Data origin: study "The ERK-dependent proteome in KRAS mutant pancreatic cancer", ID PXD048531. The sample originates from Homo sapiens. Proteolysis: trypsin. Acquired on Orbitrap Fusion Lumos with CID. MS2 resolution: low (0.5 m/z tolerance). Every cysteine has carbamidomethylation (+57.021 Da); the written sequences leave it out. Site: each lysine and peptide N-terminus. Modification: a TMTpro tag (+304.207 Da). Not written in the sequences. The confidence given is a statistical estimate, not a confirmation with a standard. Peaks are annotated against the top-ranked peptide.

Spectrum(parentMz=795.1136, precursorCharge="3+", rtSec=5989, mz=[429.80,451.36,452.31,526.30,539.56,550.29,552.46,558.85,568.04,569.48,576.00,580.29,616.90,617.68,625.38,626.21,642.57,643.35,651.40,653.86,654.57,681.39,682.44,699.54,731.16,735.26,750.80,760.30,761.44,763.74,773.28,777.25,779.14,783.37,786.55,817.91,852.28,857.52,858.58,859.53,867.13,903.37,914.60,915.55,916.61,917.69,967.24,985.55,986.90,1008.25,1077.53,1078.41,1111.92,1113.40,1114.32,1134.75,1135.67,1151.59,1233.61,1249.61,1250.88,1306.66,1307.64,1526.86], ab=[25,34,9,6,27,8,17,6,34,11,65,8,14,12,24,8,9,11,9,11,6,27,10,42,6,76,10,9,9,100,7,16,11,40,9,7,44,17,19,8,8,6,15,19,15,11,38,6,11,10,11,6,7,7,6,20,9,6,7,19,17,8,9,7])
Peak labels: {"451.36": "y1+", "552.46": "y2+", "681.39": "y3+", "1077.53": "y6+", "539.56": "y6++", "1134.75": "y7+", "568.04": "y7++", "1233.61": "y8+", "867.13": "y13++", "580.29": "b2+", "651.40": "b3+", "526.30": "b7++", "576.00": "b8++", "1249.61": "b9+", "625.38": "b9++", "1306.66": "b10+", "653.86": "b10++", "852.28": "b13++", "967.24": "b15++", "786.55": "b12-H2O++", "452.31": "y1+ isotope", "682.44": "y3+ isotope", "1078.41": "y6+ isotope", "1135.67": "y7+ isotope"}
Best candidate: QFASQANVVGPWIQ[+0.9840]TK
Probability correct: 98%
Chemical formula: C97[13C]14H173N23[15N]4O30
Calculated mass: 2382.3193 Da
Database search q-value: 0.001
Protein match: Alpha-actinin-4 (ACTN4, O43707)
Residues: 653-668
Protein's organism: Homo sapiens